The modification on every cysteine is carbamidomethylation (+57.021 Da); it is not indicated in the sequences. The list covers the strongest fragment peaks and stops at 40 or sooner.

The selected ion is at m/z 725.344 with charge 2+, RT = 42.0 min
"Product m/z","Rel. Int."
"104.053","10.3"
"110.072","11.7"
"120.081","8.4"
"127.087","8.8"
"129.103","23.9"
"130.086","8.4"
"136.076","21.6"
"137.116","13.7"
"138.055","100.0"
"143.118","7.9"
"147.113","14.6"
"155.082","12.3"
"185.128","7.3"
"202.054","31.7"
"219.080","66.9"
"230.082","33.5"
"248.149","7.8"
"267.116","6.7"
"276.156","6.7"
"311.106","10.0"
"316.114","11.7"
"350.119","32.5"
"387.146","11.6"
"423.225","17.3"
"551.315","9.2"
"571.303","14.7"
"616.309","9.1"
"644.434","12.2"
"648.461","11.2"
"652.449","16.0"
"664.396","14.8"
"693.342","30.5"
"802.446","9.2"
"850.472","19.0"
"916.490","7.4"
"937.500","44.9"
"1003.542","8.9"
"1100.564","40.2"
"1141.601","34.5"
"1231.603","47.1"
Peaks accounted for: 147.113: y(1) +K, 276.156: y(2) +E, 423.225: y(3) +F, 551.315: y(4) +K, 850.472: y(7) +GEL, 937.500: y(8) +S, 1100.564: y(9) +Y, 1231.603: y(10) +M, 616.309: y(10)^2, 219.080: b(2) +AM[Oxidation], 350.119: b(3) +M, 129.103: y(1)-18, 130.086: y(1)-17, 155.082: b(2)-64, 693.342: precursor-64^2, 104.053: imm(M), 120.081: imm(F), 136.076: imm(Y)
Proposed peptide: AM[Oxidation]MYSGELKFEK
Confidence in the match: moderate
Not ruled out: SMMYSGELKFEK (very weak)
More than one sequence is compatible with the scan.
Measured neutral mass: 1448.673 Da

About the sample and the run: Organism(s): Homo sapiens. The sample: extract: whole proteome; method: triplex SILAC (light/medium/heavy), basic reversed-phase fractionation, Q Exactive; silac mix: light DMSO, medium lenalidomide 1 uM, heavy lenalidomide 10 uM; fraction: 07. The protease used was trypsin. Acquired with HCD fragmentation.